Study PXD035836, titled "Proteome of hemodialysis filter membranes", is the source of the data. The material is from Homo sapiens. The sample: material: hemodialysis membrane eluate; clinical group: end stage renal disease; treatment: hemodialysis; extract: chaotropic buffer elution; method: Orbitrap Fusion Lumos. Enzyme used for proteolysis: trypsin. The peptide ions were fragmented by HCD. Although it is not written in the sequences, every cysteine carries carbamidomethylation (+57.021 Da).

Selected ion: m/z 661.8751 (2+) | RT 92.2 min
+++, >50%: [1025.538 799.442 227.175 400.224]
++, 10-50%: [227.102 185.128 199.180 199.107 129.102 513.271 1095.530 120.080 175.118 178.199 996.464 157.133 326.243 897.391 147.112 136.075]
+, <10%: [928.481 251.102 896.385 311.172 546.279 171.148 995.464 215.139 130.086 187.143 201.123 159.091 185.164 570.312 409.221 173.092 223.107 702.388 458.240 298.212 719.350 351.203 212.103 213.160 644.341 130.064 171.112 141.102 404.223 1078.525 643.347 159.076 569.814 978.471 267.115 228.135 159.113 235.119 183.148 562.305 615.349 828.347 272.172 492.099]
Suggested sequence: ALIPEPSAQQLR
Confidence: 99%
Mods: none
Monoisotopic mass: 1321.7354 Da
Explained intensity: 40%
Cleavages seen: 6 of 11
Protein match: Apolipoprotein B-100 (APOB, P04114)
Residues: 416-427
Species: Homo sapiens
Precursor neutral mass: 1321.736 Da
Order not fixed by the main ion series: A1-L2, S7-L11
Marked peaks:
- a2+, 157.133
- y1+, 175.118
- b2+, 185.128
- b3+, 298.212
- y7++, 400.224
- y9++, 513.271
- y10++, 569.814
- y10++ isotope, 570.312
- y6+, 702.388
- y7+, 799.442
- y8+, 928.481
- y9+, 1025.538